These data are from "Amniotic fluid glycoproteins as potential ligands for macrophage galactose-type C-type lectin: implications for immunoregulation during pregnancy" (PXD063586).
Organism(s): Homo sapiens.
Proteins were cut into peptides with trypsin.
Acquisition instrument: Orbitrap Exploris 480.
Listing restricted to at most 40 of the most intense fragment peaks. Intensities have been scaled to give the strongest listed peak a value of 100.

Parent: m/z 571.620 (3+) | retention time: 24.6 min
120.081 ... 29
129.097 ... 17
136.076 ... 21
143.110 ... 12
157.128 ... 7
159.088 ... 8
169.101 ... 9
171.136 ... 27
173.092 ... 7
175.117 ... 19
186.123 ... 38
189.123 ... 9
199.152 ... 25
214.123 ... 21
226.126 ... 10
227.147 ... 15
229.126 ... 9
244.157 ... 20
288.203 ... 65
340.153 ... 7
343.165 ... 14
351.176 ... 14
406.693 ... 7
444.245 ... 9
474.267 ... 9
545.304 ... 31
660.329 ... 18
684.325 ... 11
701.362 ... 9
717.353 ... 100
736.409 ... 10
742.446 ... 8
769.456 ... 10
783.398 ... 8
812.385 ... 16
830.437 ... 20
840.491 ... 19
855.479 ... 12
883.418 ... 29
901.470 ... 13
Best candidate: MYK[Carbamidomethyl]GFQALGDAADIR
Certainty: uncertain, 40%
Runners-up: [Carbamidomethyl]-MYKGFQALGDAADIR, outside chance, 30%
The doubt is over which residue is modified.
Fragment annotation, assuming the first:
120.081	F immonium
136.076	Y immonium
175.117	y1
229.126	y4-NH3 2+
288.203	y2
406.693	b6 2+
474.267	y4
545.304	y5
660.329	y6
684.325	b5
701.362	y13-NH3 2+
717.353	y7
812.385	b6
830.437	y8
883.418	b7
901.470	y9